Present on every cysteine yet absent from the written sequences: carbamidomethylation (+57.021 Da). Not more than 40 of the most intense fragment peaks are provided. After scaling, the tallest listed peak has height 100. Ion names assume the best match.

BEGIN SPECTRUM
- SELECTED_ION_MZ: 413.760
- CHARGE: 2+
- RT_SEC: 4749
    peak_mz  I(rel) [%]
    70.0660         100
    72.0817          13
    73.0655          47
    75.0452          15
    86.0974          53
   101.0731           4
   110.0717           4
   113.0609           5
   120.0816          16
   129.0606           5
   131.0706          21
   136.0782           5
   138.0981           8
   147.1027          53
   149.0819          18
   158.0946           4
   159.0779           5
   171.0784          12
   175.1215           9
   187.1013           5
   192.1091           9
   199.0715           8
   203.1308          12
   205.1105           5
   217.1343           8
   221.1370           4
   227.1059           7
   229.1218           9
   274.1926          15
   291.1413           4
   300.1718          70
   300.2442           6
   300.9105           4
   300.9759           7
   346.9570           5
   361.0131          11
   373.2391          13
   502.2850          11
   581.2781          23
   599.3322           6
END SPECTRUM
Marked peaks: immonium P at 70.0660 | immonium V at 72.0817 | y1-NH3 at 158.0946 | y1 at 175.1215 | y2 at 274.1926 | b3 at 300.1718
Candidate: GNKPRVR
Match probability: 0.75
Alternatives: none close

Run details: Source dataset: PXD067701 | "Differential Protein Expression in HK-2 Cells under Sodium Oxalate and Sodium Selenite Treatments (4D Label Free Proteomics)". The sample derives from Homo sapiens. Conditions of this sample: strain: HK-2; material: cells. Protein cleavage by trypsin. Mass spectrometer Q Exactive, fragmentation HCD.